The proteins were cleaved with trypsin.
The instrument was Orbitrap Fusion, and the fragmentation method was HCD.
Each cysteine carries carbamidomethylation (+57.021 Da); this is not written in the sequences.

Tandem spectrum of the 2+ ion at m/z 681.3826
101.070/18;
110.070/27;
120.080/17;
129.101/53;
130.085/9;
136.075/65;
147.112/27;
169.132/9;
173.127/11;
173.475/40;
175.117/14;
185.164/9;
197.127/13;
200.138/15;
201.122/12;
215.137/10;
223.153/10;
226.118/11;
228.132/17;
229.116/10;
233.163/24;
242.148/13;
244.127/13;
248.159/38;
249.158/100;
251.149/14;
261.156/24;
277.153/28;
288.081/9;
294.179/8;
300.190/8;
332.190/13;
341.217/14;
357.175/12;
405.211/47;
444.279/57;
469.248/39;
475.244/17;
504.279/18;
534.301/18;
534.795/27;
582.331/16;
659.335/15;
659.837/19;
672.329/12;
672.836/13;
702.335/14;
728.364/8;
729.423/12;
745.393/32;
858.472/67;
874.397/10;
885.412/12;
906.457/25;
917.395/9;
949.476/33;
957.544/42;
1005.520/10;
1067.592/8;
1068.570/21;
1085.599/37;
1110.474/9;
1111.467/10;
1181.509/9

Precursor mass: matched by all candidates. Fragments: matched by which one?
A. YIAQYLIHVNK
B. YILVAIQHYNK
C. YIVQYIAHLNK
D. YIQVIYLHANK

Candidate D: YIQVIYLHANK. Tally of matched b and y ions: 4 for A, 4 for B, 7 for C and 12 for D.

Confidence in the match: very strong
What each peak is: 147.112: y1 +K, 261.156: y2 +N, 332.190: y3 +A, 469.248: y4 +H, 582.331: y5 +L, 745.393: y6 +Y, 858.472: y7 +I, 957.544: y8 +V, 1085.599: y9 +Q, 277.153: b2 +YI, 405.211: b3 +Q, 504.279: b4 +V, 129.101: y1-H2O, 130.085: y1-NH3, 244.127: y2-NH3, 728.364: y6-NH3, 1068.570: y9-NH3, 534.795: y9-NH3++, 249.158: a2, 200.138: int(QV-CO), 223.153: int(LH-CO), 228.132: int(QV), 242.148: int(IQ), 251.149: int(LH), 341.217: int(IQV), 101.070: Q immonium, 110.070: H immonium, 136.075: Y immonium